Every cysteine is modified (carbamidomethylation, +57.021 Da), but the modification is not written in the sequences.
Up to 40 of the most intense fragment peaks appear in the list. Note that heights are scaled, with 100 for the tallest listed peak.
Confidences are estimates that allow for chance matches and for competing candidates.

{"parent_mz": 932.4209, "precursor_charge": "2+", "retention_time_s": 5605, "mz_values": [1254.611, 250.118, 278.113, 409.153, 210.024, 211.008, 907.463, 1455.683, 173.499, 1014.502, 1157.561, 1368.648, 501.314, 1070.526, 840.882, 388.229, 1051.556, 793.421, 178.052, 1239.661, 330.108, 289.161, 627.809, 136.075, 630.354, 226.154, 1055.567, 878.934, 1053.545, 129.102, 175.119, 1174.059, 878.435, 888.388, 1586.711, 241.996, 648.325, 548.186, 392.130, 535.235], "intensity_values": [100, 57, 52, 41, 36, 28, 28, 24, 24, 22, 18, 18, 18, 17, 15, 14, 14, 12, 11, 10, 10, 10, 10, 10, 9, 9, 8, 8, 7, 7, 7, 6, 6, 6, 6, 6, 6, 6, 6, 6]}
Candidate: NYMSNPSYNYEIVNR - 99%
Mods: none | Monoisotopic mass: 1862.8257 Da | Bonds covered: 13 of 14 | Protein: Cytoplasmic dynein 1 heavy chain 1 (Dync1h1, Q9JHU4) | Location: 3368-3382 | Organism: Mus musculus | Observed mass: 1862.827 Da
Assigned peaks: imm(Y) (136.075); y1 (175.119); a2 (250.118); b2 (278.113); y2 (289.161); y3 (388.229); b3-NH3 (392.130); b3 (409.153); y4 (501.314); y10++ (627.809); y5 (630.354); y6 (793.421); y7 (907.463); y8 (1070.526); y9 (1157.561); y10 (1254.611); y11 (1368.648); y12 (1455.683); y13 (1586.711)

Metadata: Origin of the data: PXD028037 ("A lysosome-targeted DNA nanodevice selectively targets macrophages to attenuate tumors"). Derived from Mus musculus. Digest: trypsin. Precursors were fragmented using HCD; instrument: Orbitrap Fusion Lumos.